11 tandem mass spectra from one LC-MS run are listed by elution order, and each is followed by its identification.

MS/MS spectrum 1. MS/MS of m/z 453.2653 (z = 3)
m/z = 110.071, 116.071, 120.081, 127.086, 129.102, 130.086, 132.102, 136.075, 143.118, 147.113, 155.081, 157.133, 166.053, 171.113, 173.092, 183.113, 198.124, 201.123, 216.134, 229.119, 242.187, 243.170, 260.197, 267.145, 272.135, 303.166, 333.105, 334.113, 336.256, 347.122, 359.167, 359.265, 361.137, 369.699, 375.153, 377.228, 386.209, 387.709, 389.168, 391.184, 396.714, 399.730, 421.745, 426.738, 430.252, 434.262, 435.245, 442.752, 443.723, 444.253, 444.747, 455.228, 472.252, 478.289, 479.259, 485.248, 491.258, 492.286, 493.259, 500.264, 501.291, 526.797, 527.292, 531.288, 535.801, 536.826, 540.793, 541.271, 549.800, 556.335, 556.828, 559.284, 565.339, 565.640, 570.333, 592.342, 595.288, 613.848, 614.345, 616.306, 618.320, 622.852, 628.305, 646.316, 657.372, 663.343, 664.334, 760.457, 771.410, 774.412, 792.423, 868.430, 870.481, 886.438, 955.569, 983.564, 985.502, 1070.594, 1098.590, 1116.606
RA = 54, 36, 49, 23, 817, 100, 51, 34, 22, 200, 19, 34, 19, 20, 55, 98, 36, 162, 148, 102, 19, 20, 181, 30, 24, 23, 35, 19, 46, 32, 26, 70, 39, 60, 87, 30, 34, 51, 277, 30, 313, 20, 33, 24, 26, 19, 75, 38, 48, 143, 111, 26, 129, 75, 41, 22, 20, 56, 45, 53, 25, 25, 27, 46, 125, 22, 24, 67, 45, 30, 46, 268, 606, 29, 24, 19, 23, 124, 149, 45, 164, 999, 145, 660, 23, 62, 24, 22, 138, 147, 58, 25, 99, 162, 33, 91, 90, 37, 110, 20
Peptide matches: {"LDGGVRKGTDVLK": "99%"}
Mods: none | Theoretical neutral mass: 1356.7725 Da | Bond coverage: 8 of 12 | Protein's organism: Homo sapiens
Interpreted peaks: 147.113 (y1); 260.197 (y2); 359.265 (y3); 760.457 (y7); 536.826 (y10++); 565.339 (y11++); 377.228 (y11+++); 622.852 (y12++); 229.119 (b2); 442.752 (b9++); 500.264 (b10++); 1098.590 (b11); 549.800 (b11++); 129.102 (y1-H2O); 130.086 (y1-NH3); 242.187 (y2-H2O); 243.170 (y2-NH3); 614.345 (y6-H2O); 556.335 (y11-H2O++); 556.828 (y11-NH3++); 613.848 (y12-H2O++); 491.258 (b10-H2O++); 540.793 (b11-H2O++); 201.123 (a2); 1070.594 (a11)

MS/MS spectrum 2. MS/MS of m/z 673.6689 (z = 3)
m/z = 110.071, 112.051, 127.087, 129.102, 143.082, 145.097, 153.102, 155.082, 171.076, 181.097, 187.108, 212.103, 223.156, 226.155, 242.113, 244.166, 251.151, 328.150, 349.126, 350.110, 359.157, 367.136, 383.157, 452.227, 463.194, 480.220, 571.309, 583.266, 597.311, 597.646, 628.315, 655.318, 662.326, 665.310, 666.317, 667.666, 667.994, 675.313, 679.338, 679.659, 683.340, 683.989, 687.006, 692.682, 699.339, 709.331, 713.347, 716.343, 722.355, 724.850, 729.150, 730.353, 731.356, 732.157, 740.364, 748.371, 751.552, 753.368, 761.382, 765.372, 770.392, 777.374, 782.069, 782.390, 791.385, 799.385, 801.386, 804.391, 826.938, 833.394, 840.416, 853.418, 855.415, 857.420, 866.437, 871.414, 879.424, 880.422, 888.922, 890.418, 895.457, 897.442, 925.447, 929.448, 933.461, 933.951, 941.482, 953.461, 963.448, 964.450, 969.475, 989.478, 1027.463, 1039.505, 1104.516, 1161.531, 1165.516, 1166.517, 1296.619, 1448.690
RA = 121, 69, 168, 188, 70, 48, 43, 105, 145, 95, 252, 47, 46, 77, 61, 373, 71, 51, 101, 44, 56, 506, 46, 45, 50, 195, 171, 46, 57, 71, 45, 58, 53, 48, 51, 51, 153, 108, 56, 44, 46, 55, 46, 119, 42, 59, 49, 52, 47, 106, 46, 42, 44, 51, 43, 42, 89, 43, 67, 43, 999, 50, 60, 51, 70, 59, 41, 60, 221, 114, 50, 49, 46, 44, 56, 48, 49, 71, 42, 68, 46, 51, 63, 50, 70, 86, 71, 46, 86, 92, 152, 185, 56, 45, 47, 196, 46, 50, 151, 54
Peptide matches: {"DNHIPERAGSGSQVPTEPK": "90%"}
Mods: none | Theoretical neutral mass: 2017.9817 Da | Bond coverage: 8 of 18 | Protein's organism: Homo sapiens
Interpreted peaks: 244.166 (y2); 187.108 (y3++); 571.309 (y5); 770.392 (y15++); 826.938 (y16++); 895.457 (y17++); 597.311 (y17+++); 367.136 (b3); 480.220 (b4); 933.461 (b8); 675.313 (b13++); 1448.690 (b14); 724.850 (b14++); 129.102 (y1-H2O); 226.155 (y2-H2O); 713.347 (y14-NH3++); 761.382 (y15-H2O++); 349.126 (b3-H2O); 350.110 (b3-NH3); 463.194 (b4-NH3); 452.227 (a4); 667.666 (precursor-H2O+++); 667.994 (precursor-NH3+++); 223.156 (HI-CO internal); 251.151 (HI internal); 328.150 (PTE internal); 110.071 (immonium H); 597.646 (y17+++ isotope)

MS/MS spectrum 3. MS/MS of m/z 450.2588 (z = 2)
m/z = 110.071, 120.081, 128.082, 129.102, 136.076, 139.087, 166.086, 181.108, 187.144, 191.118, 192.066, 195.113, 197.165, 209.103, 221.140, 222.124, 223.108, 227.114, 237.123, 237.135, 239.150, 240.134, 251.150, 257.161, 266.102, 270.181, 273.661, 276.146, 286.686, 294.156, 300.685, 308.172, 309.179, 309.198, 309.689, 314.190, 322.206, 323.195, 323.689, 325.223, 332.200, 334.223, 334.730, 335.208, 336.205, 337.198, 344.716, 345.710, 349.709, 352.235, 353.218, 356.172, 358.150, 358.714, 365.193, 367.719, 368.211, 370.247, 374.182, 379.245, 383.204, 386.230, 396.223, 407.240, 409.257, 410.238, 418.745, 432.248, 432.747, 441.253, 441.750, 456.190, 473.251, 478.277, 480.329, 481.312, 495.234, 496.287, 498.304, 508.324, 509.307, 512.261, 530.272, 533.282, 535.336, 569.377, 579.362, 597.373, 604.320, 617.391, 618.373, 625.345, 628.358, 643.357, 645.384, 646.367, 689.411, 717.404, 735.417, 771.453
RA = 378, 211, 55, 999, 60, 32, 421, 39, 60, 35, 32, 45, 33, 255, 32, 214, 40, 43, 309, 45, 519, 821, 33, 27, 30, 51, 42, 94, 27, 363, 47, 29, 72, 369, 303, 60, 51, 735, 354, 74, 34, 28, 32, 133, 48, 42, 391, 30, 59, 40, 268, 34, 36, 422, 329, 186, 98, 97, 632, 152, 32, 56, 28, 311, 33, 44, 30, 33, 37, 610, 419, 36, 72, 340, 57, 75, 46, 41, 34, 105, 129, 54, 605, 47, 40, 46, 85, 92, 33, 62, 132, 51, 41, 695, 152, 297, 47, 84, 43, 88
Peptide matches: {"QKIGVHAF": "99%"}
Mods: none | Theoretical neutral mass: 898.5025 Da | Bond coverage: 7 of 7 | Protein's organism: Homo sapiens
Interpreted peaks: 166.086 (y1); 237.123 (y2); 374.182 (y3); 473.251 (y4); 530.272 (y5); 643.357 (y6); 771.453 (y7); 386.230 (y7++); 257.161 (b2); 370.247 (b3); 332.200 (b6++); 367.719 (b7++); 356.172 (y3-H2O); 239.150 (b2-H2O); 240.134 (b2-NH3); 352.235 (b3-H2O); 353.218 (b3-NH3); 409.257 (b4-H2O); 410.238 (b4-NH3); 508.324 (b5-H2O); 509.307 (b5-NH3); 645.384 (b6-H2O); 646.367 (b6-NH3); 323.195 (b6-H2O++); 323.689 (b6-NH3++); 717.404 (b7-NH3); 358.714 (b7-H2O++); 441.253 (precursor-H2O++); 441.750 (precursor-NH3++); 181.108 (HA-CO internal); 209.103 (HA internal); 237.135 (VH internal); 270.181 (IGV internal); 294.156 (GVH internal); 308.172 (VHA internal); 365.193 (GVHA internal); 407.240 (IGVH internal); 110.071 (immonium H); 120.081 (immonium F)

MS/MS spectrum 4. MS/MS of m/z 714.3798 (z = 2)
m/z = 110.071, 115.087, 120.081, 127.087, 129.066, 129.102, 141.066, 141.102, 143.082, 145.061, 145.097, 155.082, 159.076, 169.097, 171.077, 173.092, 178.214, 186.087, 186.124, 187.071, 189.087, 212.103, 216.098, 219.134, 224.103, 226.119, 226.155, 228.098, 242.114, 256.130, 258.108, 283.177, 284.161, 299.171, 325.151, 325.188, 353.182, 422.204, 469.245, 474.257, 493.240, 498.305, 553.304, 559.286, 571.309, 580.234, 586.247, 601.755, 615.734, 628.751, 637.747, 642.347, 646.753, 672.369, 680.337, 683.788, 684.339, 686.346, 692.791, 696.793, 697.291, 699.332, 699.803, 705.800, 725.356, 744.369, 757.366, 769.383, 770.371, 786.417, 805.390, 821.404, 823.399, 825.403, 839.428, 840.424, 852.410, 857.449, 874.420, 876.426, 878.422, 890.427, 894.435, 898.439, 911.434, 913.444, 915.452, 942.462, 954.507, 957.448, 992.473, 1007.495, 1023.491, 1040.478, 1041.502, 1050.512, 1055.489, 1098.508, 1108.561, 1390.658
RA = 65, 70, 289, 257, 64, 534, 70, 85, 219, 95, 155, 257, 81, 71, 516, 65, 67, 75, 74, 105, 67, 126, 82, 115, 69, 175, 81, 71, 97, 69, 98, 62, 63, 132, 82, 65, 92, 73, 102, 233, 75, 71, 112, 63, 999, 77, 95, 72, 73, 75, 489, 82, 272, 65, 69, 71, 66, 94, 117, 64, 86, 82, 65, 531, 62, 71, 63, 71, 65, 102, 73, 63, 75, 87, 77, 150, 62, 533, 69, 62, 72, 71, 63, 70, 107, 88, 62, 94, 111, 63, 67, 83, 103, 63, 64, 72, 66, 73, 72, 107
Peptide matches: {"SGSQKALNAPPGTSL": "99%"}
Mods: none | Theoretical neutral mass: 1426.7416 Da | Bond coverage: 7 of 14 | Protein's organism: Homo sapiens
Interpreted peaks: 219.134 (y2); 474.257 (y5); 571.309 (y6); 642.347 (y7); 145.061 (b2); 559.286 (b6); 672.369 (b7); 786.417 (b8); 857.449 (b9); 954.507 (b10); 553.304 (y6-H2O); 769.383 (b8-NH3); 840.424 (b9-NH3); 469.245 (b10-NH3++); 256.130 (PGT internal); 299.171 (ALN internal); 353.182 (PPGT internal)

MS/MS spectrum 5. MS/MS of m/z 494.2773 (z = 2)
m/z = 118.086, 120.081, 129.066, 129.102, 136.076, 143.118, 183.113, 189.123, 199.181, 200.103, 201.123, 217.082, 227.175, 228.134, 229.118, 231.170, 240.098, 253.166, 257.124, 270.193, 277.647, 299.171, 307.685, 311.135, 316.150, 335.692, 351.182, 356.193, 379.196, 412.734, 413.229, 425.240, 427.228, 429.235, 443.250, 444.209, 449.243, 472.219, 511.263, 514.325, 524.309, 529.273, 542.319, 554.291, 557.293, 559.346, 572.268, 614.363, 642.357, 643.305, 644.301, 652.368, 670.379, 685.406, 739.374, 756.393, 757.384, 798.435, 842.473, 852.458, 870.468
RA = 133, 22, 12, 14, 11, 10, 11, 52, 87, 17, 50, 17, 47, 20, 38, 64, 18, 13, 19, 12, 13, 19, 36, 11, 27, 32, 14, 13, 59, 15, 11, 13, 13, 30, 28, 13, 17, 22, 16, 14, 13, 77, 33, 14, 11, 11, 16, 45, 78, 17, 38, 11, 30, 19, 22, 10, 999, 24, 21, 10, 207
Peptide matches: {"IRDGSIDLV": "99%"}
Mods: none | Theoretical neutral mass: 986.5397 Da | Bond coverage: 5 of 8 | Protein's organism: Homo sapiens
Interpreted peaks: 118.086 (y1); 231.170 (y2); 270.193 (b2); 529.273 (b5); 642.357 (b6); 757.384 (b7); 379.196 (b7++); 870.468 (b8); 253.166 (b2-NH3); 511.263 (b5-H2O); 739.374 (b7-H2O); 852.458 (b8-H2O); 427.228 (b8-NH3++); 614.363 (a6); 842.473 (a8); 183.113 (SI-H2O internal); 201.123 (SI internal); 229.118 (ID internal); 316.150 (SID internal); 429.235 (SIDL internal)

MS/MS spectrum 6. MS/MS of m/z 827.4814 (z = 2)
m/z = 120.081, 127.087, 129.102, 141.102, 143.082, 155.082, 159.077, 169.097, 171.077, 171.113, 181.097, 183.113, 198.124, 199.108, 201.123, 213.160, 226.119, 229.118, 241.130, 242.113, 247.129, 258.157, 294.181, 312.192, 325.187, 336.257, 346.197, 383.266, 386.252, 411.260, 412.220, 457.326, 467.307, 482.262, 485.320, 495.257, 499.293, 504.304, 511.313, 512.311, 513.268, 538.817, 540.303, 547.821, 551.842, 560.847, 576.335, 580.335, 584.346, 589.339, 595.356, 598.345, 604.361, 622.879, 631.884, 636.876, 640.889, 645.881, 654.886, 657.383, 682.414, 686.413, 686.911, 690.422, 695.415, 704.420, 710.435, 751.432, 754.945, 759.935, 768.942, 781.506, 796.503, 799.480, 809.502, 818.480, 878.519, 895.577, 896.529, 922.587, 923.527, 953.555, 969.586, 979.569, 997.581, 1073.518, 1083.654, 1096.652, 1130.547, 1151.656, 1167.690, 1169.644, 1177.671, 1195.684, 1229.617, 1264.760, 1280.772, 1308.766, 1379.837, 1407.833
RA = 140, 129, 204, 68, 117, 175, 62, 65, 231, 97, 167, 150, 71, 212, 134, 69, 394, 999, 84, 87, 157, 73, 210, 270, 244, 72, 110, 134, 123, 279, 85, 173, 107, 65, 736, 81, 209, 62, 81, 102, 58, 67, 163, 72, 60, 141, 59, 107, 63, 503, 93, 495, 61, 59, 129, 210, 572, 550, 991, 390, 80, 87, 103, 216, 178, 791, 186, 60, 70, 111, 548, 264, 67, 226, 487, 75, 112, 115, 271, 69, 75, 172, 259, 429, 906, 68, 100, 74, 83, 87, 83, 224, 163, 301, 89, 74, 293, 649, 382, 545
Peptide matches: {"TRKVPQVSTPTLVEV": "99%"}
Mods: none | Theoretical neutral mass: 1652.9461 Da | Bond coverage: 12 of 14 | Protein's organism: Bos taurus
Interpreted peaks: 247.129 (y2); 346.197 (y3); 657.383 (y6); 1169.644 (y11); 258.157 (b2); 386.252 (b3); 485.320 (b4); 710.435 (b6); 809.502 (b7); 896.529 (b8); 997.581 (b9); 499.293 (b9++); 547.821 (b10++); 1195.684 (b11); 598.345 (b11++); 1308.766 (b12); 654.886 (b12++); 1407.833 (b13); 704.420 (b13++); 768.942 (b14++); 229.118 (y2-H2O); 241.130 (b2-NH3); 467.307 (b4-H2O); 878.519 (b8-H2O); 979.569 (b9-H2O); 538.817 (b10-H2O++); 1177.671 (b11-H2O); 589.339 (b11-H2O++); 645.881 (b12-H2O++); 695.415 (b13-H2O++); 759.935 (b14-H2O++); 457.326 (a4); 781.506 (a7); 969.586 (a9); 1167.690 (a11); 1280.772 (a12); 1379.837 (a13); 818.480 (precursor-H2O++); 171.113 (TP-CO internal); 181.097 (TP-H2O internal); 198.124 (PQ-CO internal); 199.108 (TP internal); 213.160 (LV internal); 226.119 (PQ internal); 294.181 (PTL-H2O internal); 312.192 (PTL internal); 325.187 (VPQ internal); 411.260 (PTLV internal); 412.220 (PQVS internal); 513.268 (PQVST internal); 540.303 (PTLVE internal)

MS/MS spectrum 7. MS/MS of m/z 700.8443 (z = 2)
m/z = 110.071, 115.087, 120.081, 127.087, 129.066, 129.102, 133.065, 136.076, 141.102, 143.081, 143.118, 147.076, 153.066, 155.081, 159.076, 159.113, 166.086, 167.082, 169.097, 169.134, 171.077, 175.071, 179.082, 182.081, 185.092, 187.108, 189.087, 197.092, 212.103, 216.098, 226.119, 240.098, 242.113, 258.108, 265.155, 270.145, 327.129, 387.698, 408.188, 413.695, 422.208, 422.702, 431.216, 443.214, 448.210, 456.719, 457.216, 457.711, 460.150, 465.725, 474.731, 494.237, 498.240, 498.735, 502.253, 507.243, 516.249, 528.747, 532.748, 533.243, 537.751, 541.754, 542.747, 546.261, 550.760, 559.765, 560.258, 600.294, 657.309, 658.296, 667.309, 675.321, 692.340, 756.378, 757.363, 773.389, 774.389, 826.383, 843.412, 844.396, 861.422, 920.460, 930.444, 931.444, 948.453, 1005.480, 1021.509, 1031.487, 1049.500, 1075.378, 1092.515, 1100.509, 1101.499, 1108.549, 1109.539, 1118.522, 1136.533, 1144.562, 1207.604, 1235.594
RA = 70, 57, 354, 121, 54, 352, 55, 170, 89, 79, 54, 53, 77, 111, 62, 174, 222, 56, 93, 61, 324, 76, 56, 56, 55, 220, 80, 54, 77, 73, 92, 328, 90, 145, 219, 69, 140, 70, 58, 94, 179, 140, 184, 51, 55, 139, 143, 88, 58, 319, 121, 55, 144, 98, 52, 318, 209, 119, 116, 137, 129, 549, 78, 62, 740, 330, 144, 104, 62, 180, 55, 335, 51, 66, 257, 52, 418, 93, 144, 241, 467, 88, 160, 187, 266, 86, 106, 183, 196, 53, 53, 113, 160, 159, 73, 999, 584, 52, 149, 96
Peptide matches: {"QQRFDVSSTSVF": "99%"}
Mods: none | Theoretical neutral mass: 1399.6732 Da | Bond coverage: 8 of 11 | Protein's organism: Homo sapiens
Interpreted peaks: 166.086 (y1); 265.155 (y2); 1144.562 (y10); 675.321 (b5); 774.389 (b6); 387.698 (b6++); 861.422 (b7); 431.216 (b7++); 948.453 (b8); 474.731 (b8++); 1049.500 (b9); 1136.533 (b10); 1235.594 (b11); 240.098 (b2-NH3); 657.309 (b5-H2O); 658.296 (b5-NH3); 756.378 (b6-H2O); 757.363 (b6-NH3); 843.412 (b7-H2O); 844.396 (b7-NH3); 422.208 (b7-H2O++); 422.702 (b7-NH3++); 930.444 (b8-H2O); 465.725 (b8-H2O++); 1031.487 (b9-H2O); 516.249 (b9-H2O++); 1118.522 (b10-H2O); 559.765 (b10-H2O++); 560.258 (b10-NH3++); 920.460 (a8); 1021.509 (a9); 1207.604 (a11); 147.076 (SS-CO internal); 159.113 (VS-CO internal); 169.097 (VS-H2O internal); 171.077 (ST-H2O internal); 175.071 (SS internal); 187.108 (VS internal); 189.087 (ST internal); 120.081 (immonium F); 931.444 (b8-H2O isotope)

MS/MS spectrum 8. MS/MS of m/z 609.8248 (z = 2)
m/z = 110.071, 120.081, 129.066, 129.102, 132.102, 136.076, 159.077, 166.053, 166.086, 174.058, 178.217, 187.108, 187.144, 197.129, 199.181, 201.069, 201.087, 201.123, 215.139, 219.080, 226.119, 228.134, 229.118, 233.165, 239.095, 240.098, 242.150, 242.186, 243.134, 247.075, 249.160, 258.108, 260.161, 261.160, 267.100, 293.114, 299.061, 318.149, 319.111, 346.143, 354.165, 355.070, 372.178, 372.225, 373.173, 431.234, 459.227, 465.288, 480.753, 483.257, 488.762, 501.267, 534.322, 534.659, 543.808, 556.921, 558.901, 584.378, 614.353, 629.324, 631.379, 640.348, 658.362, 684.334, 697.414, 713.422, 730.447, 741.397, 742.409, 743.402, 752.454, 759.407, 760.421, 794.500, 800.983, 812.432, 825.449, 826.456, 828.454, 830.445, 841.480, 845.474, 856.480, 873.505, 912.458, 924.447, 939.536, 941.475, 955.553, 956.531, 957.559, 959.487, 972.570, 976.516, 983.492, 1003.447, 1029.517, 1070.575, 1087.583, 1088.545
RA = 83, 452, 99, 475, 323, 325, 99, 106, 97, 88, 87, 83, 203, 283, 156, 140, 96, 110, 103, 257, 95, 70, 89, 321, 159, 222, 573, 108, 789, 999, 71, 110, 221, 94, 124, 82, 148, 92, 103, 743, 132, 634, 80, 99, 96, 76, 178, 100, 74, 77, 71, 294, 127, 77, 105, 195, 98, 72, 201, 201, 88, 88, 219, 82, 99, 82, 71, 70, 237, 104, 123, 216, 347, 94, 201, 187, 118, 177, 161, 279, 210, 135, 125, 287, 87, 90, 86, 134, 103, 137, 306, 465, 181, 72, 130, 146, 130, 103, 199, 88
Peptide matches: {"MDVLKATAEQI": "99%"}
Mods: none | Theoretical neutral mass: 1217.6326 Da | Bond coverage: 8 of 10 | Protein's organism: Homo sapiens
Interpreted peaks: 132.102 (y1); 260.161 (y2); 760.421 (y7); 873.505 (y8); 972.570 (y9); 247.075 (b2); 346.143 (b3); 459.227 (b4); 658.362 (b6); 759.407 (b7); 830.445 (b8); 959.487 (b9); 242.150 (y2-H2O); 243.134 (y2-NH3); 372.178 (y3-NH3); 742.409 (y7-H2O); 856.480 (y8-NH3); 955.553 (y9-NH3); 1070.575 (y10-NH3); 640.348 (b6-H2O); 741.397 (b7-H2O); 812.432 (b8-H2O); 941.475 (b9-H2O); 219.080 (a2); 318.149 (a3); 431.234 (a4); 372.225 (KATA internal); 373.173 (ATAE internal)

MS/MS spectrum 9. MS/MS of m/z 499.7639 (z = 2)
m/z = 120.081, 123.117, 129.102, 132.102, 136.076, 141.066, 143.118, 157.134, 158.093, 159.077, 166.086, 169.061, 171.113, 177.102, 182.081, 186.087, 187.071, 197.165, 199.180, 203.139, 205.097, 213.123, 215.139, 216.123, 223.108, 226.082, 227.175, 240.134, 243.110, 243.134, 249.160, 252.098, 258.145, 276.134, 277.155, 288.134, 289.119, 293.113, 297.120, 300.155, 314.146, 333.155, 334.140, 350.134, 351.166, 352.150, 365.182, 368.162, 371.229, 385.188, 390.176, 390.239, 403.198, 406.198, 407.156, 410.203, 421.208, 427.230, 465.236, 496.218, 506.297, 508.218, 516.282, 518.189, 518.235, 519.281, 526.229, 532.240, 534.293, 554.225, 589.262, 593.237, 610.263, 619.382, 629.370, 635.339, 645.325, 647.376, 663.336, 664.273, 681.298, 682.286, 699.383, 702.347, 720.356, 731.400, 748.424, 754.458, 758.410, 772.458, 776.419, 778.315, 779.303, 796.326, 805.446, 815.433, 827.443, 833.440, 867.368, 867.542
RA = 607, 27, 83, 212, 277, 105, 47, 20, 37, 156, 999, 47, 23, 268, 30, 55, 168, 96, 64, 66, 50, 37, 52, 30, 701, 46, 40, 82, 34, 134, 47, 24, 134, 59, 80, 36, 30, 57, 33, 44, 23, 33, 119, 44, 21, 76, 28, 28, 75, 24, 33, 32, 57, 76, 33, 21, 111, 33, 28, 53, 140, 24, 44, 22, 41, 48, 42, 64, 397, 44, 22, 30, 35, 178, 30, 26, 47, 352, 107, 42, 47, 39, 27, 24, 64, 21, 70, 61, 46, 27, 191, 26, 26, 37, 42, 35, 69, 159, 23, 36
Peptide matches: {"KEYIIEGF": "99%"}
Mods: none | Theoretical neutral mass: 997.5120 Da | Bond coverage: 6 of 7 | Protein's organism: Homo sapiens
Interpreted peaks: 166.086 (y1); 223.108 (y2); 352.150 (y3); 465.236 (y4); 258.145 (b2); 421.208 (b3); 534.293 (b4); 647.376 (b5); 776.419 (b6); 833.440 (b7); 205.097 (y2-H2O); 334.140 (y3-H2O); 240.134 (b2-H2O); 403.198 (b3-H2O); 516.282 (b4-H2O); 629.370 (b5-H2O); 758.410 (b6-H2O); 815.433 (b7-H2O); 506.297 (a4); 619.382 (a5); 748.424 (a6); 805.446 (a7); 199.180 (II-CO internal); 215.139 (IE-CO internal); 227.175 (II internal); 243.134 (IE internal); 249.160 (YI-CO internal); 277.155 (YI internal); 293.113 (EY internal); 300.155 (IEG internal); 390.239 (YII internal); 406.198 (EYI internal); 519.281 (EYII internal); 120.081 (immonium F); 136.076 (immonium Y)
Likely co-fragmented peptide: GEYGFQNAL, charge 2, m/z 499.73; its peaks: 132.102 (y1); 187.071 (b2); 203.139 (y2); 350.134 (b3); 407.156 (b4); 554.225 (b5); 682.286 (b6); 796.326 (b7); 867.368 (b8)

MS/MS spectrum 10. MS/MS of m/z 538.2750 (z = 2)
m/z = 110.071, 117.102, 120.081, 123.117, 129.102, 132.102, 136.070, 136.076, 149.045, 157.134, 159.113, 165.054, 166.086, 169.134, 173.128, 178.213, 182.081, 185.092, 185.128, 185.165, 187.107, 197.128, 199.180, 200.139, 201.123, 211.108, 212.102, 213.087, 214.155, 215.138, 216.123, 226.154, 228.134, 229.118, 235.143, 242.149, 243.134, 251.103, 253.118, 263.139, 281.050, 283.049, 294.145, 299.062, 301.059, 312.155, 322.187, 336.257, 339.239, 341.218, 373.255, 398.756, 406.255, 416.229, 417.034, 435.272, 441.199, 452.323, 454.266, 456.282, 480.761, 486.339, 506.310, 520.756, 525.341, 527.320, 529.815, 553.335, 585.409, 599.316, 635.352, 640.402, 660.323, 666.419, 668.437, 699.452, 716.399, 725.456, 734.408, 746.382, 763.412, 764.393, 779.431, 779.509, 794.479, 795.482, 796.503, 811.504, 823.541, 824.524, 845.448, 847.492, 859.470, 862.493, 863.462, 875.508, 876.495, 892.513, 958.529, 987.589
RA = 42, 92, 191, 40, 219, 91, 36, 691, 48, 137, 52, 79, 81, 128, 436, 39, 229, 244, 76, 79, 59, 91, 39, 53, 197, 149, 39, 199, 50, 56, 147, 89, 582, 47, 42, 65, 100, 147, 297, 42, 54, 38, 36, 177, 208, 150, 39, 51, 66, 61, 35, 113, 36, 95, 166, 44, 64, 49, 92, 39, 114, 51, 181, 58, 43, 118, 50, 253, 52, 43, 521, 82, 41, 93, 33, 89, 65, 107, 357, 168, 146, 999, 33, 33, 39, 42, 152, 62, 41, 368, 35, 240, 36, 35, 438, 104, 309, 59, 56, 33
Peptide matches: {"DPVEEAIRF": "99%"}
Mods: none | Theoretical neutral mass: 1074.5346 Da | Bond coverage: 8 of 8 | Protein's organism: Homo sapiens
Interpreted peaks: 166.086 (y1); 322.187 (y2); 435.272 (y3); 506.310 (y4); 635.352 (y5); 764.393 (y6); 863.462 (y7); 480.761 (y8++); 213.087 (b2); 312.155 (b3); 441.199 (b4); 746.382 (y6-H2O); 845.448 (y7-H2O); 294.145 (b3-H2O); 185.092 (a2); 120.081 (immonium F)

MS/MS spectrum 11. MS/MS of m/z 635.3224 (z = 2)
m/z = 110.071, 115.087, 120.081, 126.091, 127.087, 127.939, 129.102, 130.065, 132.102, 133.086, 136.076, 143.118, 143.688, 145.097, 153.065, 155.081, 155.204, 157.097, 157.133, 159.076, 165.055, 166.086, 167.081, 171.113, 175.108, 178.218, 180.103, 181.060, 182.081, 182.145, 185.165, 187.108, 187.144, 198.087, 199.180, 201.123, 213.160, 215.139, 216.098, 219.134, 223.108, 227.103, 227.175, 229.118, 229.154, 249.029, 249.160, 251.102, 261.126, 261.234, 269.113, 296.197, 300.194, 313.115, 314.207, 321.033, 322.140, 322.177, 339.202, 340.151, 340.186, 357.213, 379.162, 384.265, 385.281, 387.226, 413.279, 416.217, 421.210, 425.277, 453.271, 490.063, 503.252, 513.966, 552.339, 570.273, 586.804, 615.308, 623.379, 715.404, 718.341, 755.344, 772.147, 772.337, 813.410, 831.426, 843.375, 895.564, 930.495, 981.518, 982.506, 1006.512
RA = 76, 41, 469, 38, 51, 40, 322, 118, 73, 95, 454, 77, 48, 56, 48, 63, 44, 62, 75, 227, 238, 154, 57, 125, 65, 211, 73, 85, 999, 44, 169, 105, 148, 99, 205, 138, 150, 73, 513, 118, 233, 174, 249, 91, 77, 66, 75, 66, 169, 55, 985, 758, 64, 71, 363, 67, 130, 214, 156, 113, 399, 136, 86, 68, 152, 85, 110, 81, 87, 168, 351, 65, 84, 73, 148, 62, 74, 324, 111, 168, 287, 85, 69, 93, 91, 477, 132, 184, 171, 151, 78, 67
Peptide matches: {"SQYPELLVASY": "99%"}
Mods: none | Theoretical neutral mass: 1268.6289 Da | Bond coverage: 7 of 10 | Protein's organism: Homo sapiens
Interpreted peaks: 182.081 (y1); 269.113 (y2); 340.151 (y3); 216.098 (b2); 379.162 (b3); 718.341 (b6); 831.426 (b7); 930.495 (b8); 251.102 (y2-H2O); 322.140 (y3-H2O); 421.210 (y4-H2O); 198.087 (b2-H2O); 813.410 (b7-H2O); 322.177 (PEL-H2O internal); 340.186 (PEL internal); 453.271 (PELL internal); 503.252 (YPEL internal); 552.339 (PELLV internal); 623.379 (PELLVA internal); 136.076 (immonium Y)

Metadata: Source species: Homo sapiens. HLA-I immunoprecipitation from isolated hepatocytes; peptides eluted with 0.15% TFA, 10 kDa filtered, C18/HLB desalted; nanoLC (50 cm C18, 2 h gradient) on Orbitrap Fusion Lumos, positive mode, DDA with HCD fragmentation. Digestion: none; peptides measured without protease treatment. Recorded with HCD fragmentation (instrument: Orbitrap Fusion Lumos).